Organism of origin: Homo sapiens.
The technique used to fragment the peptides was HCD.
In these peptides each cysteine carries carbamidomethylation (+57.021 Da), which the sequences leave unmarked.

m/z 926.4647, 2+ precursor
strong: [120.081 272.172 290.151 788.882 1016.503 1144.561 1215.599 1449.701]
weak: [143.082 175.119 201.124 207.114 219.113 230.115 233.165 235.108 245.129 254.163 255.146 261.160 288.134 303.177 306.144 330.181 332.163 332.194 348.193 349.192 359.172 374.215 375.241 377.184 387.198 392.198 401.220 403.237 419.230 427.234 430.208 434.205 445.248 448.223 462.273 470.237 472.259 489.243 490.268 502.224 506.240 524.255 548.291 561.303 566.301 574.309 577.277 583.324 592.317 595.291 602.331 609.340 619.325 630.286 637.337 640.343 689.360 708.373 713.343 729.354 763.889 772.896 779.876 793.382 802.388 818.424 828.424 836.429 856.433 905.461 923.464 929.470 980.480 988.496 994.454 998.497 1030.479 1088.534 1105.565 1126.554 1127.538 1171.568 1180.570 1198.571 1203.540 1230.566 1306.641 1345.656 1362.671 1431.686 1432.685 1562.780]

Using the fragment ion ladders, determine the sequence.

The precursor ion (m/z 926.4647, charge 2+) has a neutral mass of 1850.915 Da.

y series (read from the C-terminus; start 19.018, water plus a proton):
y1 175.119: +156.101 = R
y2 272.172: +97.053 = P
y3 387.198: +115.026 = D
y4 502.224: +115.026 = D
y5 630.286: +128.062 = Q
y6 729.354: +99.068 = V
y7 828.424: +99.070 = V
y8 929.470: +101.046 = T
y9 1016.503: +87.033 = S
y10 1144.561: +128.058 = Q
y11 1215.599: +71.038 = A
y12 1362.671: +147.072 = F
y13 1449.701: +87.030 = S
y14 1562.780: +113.079 = L/I
Subtract the last y ion from the whole peptide (MH+): 289.14 = unidentified residues

From a start of one proton (1.007), the b ions read from the N-terminal end:
b2 143.082: +142.075 = tentatively A + A
b3 290.151: +147.069 = F
b4 403.237: +113.086 = L/I
b5 490.268: +87.031 = S
b6 637.337: +147.069 = F
b7 708.373: +71.036 = A
b8 836.429: +128.056 = Q
b9 923.464: +87.035 = S

That gives <gap 142.075>FLSFAQSTVVQDDPR; these steps do not settle the rest. I and L are not distinguished.

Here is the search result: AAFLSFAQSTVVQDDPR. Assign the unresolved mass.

Gap 142.075 -> AA (142.074)
Calculated mass 1850.916 Da; observed 1850.915 Da.

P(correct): 0.99
Fragment annotation: F immonium = 120.081 | b2 = 143.082 | y1 = 175.119 | internal LS = 201.124 | internal SF-28 = 207.114 | internal AF = 219.113 | internal FL-28 = 233.165 | internal SF = 235.108 | y2-18 = 254.163 | y2-17 = 255.146 | internal FL = 261.160 | y2 = 272.172 | internal SFA-18 = 288.134 | b3 = 290.151 | internal SFA = 306.144 | internal FLS-18 = 330.181 | internal FLS = 348.193 | a4 = 375.241 | y3 = 387.198 | b4 = 403.237 | internal AFLS = 419.230 | internal SFAQ = 434.205 | a5 = 462.273 | b5-18 = 472.259 | b5 = 490.268 | y4 = 502.224 | a6 = 609.340 | b6-18 = 619.325 | y5 = 630.286 | b6 = 637.337 | b7 = 708.373 | y6 = 729.354 | y14-18^2 = 772.896 | b8-18 = 818.424 | y7 = 828.424 | b8 = 836.429 | b9-18 = 905.461 | b9 = 923.464 | y8 = 929.470 | y9-18 = 998.497 | y9 = 1016.503 | b11-18 = 1105.565 | y10-18 = 1126.554 | y10-17 = 1127.538 | y10 = 1144.561 | y11-17 = 1198.571 | y11 = 1215.599 | y12 = 1362.671 | y13-18 = 1431.686 | y13-17 = 1432.685 | y13 = 1449.701 | y14 = 1562.780